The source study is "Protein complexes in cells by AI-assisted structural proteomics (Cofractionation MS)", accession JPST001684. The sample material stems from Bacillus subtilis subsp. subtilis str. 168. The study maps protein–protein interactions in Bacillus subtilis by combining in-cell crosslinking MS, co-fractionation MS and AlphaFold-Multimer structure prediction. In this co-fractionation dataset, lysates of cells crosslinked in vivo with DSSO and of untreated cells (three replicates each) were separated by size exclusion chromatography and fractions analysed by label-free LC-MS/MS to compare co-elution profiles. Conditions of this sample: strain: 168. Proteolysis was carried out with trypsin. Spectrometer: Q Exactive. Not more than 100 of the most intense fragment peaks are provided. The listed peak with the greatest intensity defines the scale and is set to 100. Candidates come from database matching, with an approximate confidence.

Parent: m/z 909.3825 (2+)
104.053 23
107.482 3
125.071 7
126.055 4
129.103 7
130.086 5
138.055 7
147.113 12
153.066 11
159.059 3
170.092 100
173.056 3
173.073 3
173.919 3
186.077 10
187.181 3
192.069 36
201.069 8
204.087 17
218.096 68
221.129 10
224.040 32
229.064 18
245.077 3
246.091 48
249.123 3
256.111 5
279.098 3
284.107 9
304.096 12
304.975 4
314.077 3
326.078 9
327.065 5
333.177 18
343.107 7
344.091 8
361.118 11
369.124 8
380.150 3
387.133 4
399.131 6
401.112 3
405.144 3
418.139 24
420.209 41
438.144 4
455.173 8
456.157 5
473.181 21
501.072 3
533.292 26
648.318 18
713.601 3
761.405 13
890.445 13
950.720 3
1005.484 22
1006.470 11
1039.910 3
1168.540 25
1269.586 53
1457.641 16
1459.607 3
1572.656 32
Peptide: NMDGMTYDELDLSGEK, 0.99
Elemental formula: C74H116N18O31S2; Intensity explained: 53%; Bonds covered: 12 of 15; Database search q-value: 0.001; Protein match: Valine--tRNA ligase (valS, Q05873); Position in protein: 589-604; Taxon: Bacillus subtilis; Observed mass: 1816.750 Da; Specificity: one end was not made by the enzyme
Peak identities: 104.053 [imm. M]; 129.103 [y_1-H2O]; 130.086 [y_1-NH3]; 147.113 [y_1]; 173.056 [internal DG]; 218.096 [a_2]; 229.064 [b_2-NH3]; 245.077 [internal DE]; 246.091 [b_2]; 279.098 [internal YD]; 304.096 [internal MDG]; 333.177 [y_3]; 343.107 [b_3-H2O]; 344.091 [b_3-NH3]; 361.118 [b_3]; 401.112 [b_4-NH3]; 405.144 [internal DGMT]; 418.139 [b_4]; 420.209 [y_4]; 533.292 [y_5]; 648.318 [y_6]; 761.405 [y_7]; 890.445 [y_8]; 1168.540 [y_10]; 1269.586 [y_11]; 1457.641 [y_13]